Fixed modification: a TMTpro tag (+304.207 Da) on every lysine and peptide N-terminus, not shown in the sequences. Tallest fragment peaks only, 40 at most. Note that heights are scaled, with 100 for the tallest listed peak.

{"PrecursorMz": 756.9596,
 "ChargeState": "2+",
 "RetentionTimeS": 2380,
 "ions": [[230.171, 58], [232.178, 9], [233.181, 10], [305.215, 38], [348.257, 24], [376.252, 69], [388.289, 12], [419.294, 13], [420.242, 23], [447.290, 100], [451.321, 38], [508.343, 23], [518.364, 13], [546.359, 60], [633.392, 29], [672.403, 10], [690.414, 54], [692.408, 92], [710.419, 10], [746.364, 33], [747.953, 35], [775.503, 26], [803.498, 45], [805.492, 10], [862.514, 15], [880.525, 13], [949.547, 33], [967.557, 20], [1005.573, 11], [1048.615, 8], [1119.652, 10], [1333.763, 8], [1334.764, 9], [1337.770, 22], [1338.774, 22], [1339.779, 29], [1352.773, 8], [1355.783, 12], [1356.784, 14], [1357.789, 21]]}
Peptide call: AASRRSEK
Probability: 50%
Alternatives: something unlisted, probability 50%
Neutral mass: 1511.905 Da
Fragment annotation: {"305.215": "cleaved tag", "348.257": "a1", "376.252": "b1", "419.294": "a2", "447.290": "b2", "451.321": "y1", "672.403": "b4-H2O", "690.414": "b4", "747.953": "p-H2O(2+)", "805.492": "y4-H2O", "1048.615": "y6-H2O", "1119.652": "y7-H2O"}

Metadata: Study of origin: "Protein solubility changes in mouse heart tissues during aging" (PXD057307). Sample organism: Mus musculus. The sample: material: heart tissue; fraction: 31. enzyme=trypsin. Acquisition: HCD on Q Exactive HF.